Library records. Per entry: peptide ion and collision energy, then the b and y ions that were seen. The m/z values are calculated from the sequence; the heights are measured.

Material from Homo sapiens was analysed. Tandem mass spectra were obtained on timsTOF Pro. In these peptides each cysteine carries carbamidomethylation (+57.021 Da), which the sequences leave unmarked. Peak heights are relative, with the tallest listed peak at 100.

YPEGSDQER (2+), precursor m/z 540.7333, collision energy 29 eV
304.162	42	y2
432.220	53	y3
547.247	36	y4
634.279	50	y5
691.301	100	y6
777.305	55	b7
820.343	86	y7
917.396	6	y8

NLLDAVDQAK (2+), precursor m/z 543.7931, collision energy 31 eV
228.134	100	b2
341.218	83	b3
346.208	57	y3
461.235	86	y4
560.304	52	y5
631.341	94	y6
741.378	38	b7
746.368	48	y7
859.452	78	y8
869.436	68	b8
972.536	24	y9

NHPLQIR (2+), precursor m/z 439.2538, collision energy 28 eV
252.109	45	b2
288.203	21	y2
416.262	27	y3
529.346	33	y4
626.398	100	y5
703.389	54	b6

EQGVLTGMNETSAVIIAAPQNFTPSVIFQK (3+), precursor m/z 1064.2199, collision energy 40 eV
422.240	66	y3
527.282	100	b5
535.324	56	y4
703.377	74	y12++
738.896	44	y13++
774.414	51	y14++
818.477	45	y7
830.956	66	y15++
919.525	41	y8
1180.636	35	y10
1188.134	46	y22++
1318.594	32	b13
1405.747	27	y12
1417.663	26	b14
1476.785	41	y13

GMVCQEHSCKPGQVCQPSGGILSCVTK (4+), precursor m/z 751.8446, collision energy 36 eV
248.160	52	y2
288.138	44	b3
507.260	34	y4
559.797	64	y11++
594.292	74	y5
609.247	33	b10++
686.284	29	b12++
707.376	100	y6
750.313	54	b13++
753.376	52	y14++
799.847	36	b14++
817.405	43	y15++
820.460	52	y7
842.328	50	b7
877.481	46	y8
879.863	38	b15++
929.360	31	b8
934.503	66	y9
943.892	45	b16++
1021.535	30	y10
1038.505	24	y19++
1089.391	13	b9
1092.956	5	b20++
1118.587	70	y11
1215.072	5	y22++

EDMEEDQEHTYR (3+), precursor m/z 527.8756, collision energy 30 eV
338.182	8	y2
439.230	56	y3
474.712	100	y7++
539.233	83	y8++
576.289	67	y4
603.755	33	y9++
705.331	63	y5
833.390	29	y6
948.417	45	y7
1077.460	28	y8
1206.502	37	y9

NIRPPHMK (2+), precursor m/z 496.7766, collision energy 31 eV
228.134	64	b2
278.153	77	y2
384.235	84	b3
415.212	36	y3
481.288	38	b4
578.341	7	b5
609.318	91	y5
715.400	100	b6
765.419	64	y6
846.440	52	b7